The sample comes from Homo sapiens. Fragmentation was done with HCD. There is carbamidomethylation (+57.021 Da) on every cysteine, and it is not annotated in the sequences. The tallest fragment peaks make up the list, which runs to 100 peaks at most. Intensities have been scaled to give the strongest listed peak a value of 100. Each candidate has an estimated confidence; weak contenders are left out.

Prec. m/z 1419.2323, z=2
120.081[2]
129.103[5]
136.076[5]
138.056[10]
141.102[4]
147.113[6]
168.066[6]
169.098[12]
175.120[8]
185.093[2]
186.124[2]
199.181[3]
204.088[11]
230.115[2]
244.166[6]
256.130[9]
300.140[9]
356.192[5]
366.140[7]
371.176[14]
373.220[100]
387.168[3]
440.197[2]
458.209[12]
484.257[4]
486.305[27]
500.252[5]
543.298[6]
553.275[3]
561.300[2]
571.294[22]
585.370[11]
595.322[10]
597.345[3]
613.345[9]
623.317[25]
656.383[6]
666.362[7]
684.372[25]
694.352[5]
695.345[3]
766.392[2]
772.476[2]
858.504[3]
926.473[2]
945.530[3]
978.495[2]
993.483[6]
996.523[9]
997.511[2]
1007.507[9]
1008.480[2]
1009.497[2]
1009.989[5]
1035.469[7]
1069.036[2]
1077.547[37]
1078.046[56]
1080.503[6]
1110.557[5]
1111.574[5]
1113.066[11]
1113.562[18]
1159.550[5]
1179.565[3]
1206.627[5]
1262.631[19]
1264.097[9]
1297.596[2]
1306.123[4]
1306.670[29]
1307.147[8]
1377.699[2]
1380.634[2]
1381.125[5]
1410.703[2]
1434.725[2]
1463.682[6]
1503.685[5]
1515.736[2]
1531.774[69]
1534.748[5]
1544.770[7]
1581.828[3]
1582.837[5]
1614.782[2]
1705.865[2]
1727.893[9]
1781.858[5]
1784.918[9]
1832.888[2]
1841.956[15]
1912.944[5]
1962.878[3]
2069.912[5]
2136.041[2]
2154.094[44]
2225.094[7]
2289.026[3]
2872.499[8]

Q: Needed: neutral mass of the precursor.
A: Applying (m/z − 1.00728) × 2 yields 2836.450 Da.

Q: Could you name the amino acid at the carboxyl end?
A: R = arginine.

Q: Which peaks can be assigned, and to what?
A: 175.120 is y1 +R, 373.220 is y3 +PT, 486.305 is y4 +I, 585.370 is y5 +V, 858.504 is y8 +SSV, 945.530 is y9 +S, 1206.627 is y12 +SSS, 1377.699 is y14 +GN, 1434.725 is y15 +G, 1531.774 is y16 +P, 766.392 is y16++, 1727.893 is y18 +PV, 1784.918 is y19 +G, 1841.956 is y20 +G, 1912.944 is y21 +A, 2154.094 is y24 +PGS, 1077.547 is y24++, 2225.094 is y25 +A, 1113.066 is y25++, 1262.631 is y28++ +PAM, 1306.123 is y29++ +S, 613.345 is b6, 684.372 is b7 +A, 996.523 is b11, 1110.557 is b13 +GG, 1306.670 is b15 +PV, 356.192 is y3-NH3, 1069.036 is y24-NH3++, 595.322 is b6-H2O, 666.362 is b7-H2O, 978.495 is b11-H2O, 1614.782 is b19-NH3, 2136.041 is b25-H2O, 199.181 is a2, 656.383 is a7, 1410.703 is precursor-NH3++, 141.102 is internal-PA-CO, 169.098 is internal-PA, 185.093 is internal-SP, 256.130 is internal-SPA, 300.140 is internal-PAM, 371.176 is internal-PAMA, 387.168 is internal-SPAM, 1078.046 is y24++ isotope, 1113.562 is y25++ isotope

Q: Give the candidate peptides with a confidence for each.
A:
1) LISPAMAPGSAGGPVPGGNSSSSSSVVIPTR: 0.99

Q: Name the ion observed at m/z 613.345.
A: m/z 613.345 is due to b6, that is, the first 6 residues (LISPAM), charge 1+.

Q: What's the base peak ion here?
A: The signal at m/z 373.220 corresponds to y3, namely the last 3 residues (PTR), charge 1+.